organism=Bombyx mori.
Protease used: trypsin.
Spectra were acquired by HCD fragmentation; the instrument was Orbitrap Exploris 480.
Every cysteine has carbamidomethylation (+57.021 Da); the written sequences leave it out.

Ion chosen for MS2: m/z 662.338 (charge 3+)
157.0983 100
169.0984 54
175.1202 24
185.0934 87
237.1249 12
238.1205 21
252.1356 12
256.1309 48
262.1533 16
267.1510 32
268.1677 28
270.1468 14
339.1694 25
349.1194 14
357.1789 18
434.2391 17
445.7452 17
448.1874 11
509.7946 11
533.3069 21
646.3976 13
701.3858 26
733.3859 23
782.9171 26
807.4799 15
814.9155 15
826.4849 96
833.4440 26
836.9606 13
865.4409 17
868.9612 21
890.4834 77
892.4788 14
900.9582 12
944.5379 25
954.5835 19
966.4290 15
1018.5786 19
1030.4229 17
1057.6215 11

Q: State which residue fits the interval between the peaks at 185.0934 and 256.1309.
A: Between the peaks lies a gap of 71.0375, matching alanine (A), for which the residue mass is 71.0371.

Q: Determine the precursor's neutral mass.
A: The calculation (m/z − 1.00728) × 3 returns 1983.992 Da.

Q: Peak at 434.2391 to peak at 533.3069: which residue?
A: Gap of 99.0678 observed, consistent with residue mass 99.0684 for valine (V).

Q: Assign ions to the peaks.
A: a2 157.10, int. PA 169.10, y1 175.12, b2 185.09, b3-H2O 238.12, int. PAT-H2O 252.14, b3 256.13, int. PAT 270.15, b4-H2O 339.17, int. SNM(ox) 349.12, b4 357.18, y4 434.24, y8^2+ 445.75, int. SNM(ox)V 448.19, y9^2+ 509.79, y5 533.31, y6 646.40, y13-CH4SO^2+ 701.39, y13^2+ 733.39, y14-CH4SO^2+ 782.92, y14^2+ 814.92, y8-CH4SO 826.48, y15-CH4SO^2+ 833.44, y15^2+ 865.44, y16-CH4SO^2+ 868.96, y8 890.48, y16^2+ 900.96, y9-CH4SO 954.58, y9 1018.58

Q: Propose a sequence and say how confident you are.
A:
1) SPATYSNM(ox)VKPM(ox)IVASTR (99%)

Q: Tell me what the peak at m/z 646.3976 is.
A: What appears at m/z 646.3976 is y6, namely the last 6 residues (IVASTR), charge 1+.

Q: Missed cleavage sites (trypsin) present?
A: Missed cleavages: none.

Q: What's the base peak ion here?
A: m/z 157.0983 is assigned as a2, that is, the first 2 residues (SP), charge 1+, minus CO.

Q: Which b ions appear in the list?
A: b2, b3 and b4.